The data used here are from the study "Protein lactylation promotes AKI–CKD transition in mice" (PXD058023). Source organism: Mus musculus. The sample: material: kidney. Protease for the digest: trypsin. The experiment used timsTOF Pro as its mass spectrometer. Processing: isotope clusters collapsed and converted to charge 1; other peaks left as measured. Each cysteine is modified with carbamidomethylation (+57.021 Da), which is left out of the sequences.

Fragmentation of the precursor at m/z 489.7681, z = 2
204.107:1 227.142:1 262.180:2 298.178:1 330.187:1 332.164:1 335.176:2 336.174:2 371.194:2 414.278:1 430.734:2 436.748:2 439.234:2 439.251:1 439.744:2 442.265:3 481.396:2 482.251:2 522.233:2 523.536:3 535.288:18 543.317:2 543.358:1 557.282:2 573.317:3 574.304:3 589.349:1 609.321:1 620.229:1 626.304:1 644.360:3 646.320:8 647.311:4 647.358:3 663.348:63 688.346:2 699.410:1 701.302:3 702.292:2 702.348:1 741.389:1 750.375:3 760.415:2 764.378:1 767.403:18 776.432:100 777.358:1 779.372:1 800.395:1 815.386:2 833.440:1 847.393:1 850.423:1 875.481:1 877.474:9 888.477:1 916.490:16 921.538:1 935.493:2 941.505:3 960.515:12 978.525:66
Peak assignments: 335.176 = y3, 535.288 = y4, 663.348 = y5, 776.432 = y6, 877.474 = y7, 439.251 = y7^2, 644.360 = b5, 646.320 = y5-NH3, 430.734 = y7-NH3^2, 298.178 = b3-H2O, 815.386 = b7-NH3, 978.525 = p, 332.164 = internal K[+72.0211]M, 442.265 = internal LQK[+72.0211]
Peptide candidates:
1. TTLQK[+72.0211]MGK (confidence 75%)
Precursor neutral mass: 977.522 Da